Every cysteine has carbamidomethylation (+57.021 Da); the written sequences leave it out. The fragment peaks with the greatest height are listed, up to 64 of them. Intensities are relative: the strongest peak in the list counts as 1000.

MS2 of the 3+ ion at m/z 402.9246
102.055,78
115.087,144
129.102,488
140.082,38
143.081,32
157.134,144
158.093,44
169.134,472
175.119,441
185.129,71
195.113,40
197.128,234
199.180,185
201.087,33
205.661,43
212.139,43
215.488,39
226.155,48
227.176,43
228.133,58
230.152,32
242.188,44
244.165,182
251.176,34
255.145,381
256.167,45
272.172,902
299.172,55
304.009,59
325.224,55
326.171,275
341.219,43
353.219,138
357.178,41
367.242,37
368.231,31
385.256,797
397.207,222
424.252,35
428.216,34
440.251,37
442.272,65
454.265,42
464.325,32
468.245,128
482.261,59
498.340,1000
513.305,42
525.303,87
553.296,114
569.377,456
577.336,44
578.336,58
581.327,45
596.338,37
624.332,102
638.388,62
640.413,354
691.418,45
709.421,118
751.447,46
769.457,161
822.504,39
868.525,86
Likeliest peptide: IKPVEAALLPR (prob. 0.98)
Modifications: none; Calculated monoisotopic mass: 1205.7496 Da; Share of listed intensity explained: 78%; Backbone bonds with an ion: 9 of 10; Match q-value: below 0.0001; Protein: Lipoprotein (yaeC, A0AAI8QHT6); Residues: 184-194; Protein's organism: Helicobacter cinaedi; Neutral mass: 1205.752 Da; Stretches of unproven order: I1-K2
Peak identities: immonium E at 102.055, int AA-CO at 115.087, int AA at 143.081, int AL-CO at 157.134, y1-NH3 at 158.093, int PV-CO at 169.134, y1 at 175.119, int AL at 185.129, int PV at 197.128, int LL-CO at 199.180, int EA at 201.087, int KP at 226.155, int LL at 227.176, b2 at 242.188, y2-NH3 at 255.145, int AAL at 256.167, y2 at 272.172, int KPV at 325.224, int PVE at 326.171, y3-H2O at 367.242, y3-NH3 at 368.231, y3 at 385.256, int PVEA at 397.207, int KPVE at 454.265, int PVEAA at 468.245, y4 at 498.340, y5 at 569.377, int PVEAAL at 581.327, b6 at 638.388, y6 at 640.413, b7-H2O at 691.418, b7 at 709.421, y7-H2O at 751.447, y7 at 769.457, b8 at 822.504, y8 at 868.525

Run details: The sample was obtained from Helicobacter cinaedi CCUG 18818 = ATCC BAA-847. enzyme=trypsin. Mass spectrometer used: Q Exactive HF.